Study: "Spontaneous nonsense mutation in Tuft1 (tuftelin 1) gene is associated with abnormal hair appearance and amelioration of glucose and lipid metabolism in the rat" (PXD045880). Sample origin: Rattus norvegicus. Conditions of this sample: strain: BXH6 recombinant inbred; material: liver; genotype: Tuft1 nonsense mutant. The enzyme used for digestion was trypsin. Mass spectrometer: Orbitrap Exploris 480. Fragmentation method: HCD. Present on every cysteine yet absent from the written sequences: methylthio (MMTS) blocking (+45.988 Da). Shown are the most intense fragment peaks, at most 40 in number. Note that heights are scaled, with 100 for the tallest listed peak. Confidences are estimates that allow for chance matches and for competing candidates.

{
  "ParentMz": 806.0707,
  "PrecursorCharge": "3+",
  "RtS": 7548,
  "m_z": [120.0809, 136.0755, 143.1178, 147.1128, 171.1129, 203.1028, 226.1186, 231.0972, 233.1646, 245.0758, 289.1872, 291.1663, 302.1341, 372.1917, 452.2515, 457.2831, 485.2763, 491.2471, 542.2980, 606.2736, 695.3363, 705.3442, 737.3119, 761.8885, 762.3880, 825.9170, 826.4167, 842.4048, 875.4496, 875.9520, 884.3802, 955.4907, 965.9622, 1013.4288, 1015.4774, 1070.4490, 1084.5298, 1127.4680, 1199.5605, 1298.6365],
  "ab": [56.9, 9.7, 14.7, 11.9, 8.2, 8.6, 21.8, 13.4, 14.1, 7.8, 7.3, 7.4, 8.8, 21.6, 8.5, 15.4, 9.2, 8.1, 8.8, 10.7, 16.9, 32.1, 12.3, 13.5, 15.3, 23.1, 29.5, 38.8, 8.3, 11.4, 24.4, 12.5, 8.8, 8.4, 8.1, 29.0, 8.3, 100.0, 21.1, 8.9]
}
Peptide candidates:
1. TEAALSYYEFLIHVQQQVCK 90%
Calculated monoisotopic mass: 2415.1603 Da | Precursor error: +12.4 ppm | Bond coverage: 5 of 19 | Precursor neutral mass: 2415.190 Da | Stretches of unproven order: T1-E2, A4-L5, S6-I12, H13-C19
Fragment annotation: 120.0809 is F immonium, 136.0755 is Y immonium, 147.1128 is y1, 203.1028 is a2, 231.0972 is b2, 302.1341 is b3, 965.9622 is y15(2+), 1015.4774 is y8, 1084.5298 is y18-H2O(2+)